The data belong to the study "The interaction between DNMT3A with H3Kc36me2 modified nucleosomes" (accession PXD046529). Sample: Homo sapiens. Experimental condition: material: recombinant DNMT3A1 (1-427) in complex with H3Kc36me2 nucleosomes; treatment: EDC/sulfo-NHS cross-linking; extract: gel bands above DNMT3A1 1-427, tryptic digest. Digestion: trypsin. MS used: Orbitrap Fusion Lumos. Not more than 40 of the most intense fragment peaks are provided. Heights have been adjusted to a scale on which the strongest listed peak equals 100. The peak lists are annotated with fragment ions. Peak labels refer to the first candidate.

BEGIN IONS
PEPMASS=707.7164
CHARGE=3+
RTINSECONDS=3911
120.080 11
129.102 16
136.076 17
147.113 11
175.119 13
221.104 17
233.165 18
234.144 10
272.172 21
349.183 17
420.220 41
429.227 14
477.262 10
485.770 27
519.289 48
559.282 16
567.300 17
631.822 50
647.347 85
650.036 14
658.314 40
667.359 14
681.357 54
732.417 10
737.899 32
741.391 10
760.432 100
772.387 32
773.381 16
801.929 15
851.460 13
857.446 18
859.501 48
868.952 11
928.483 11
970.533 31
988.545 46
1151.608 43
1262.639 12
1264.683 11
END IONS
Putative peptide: unknown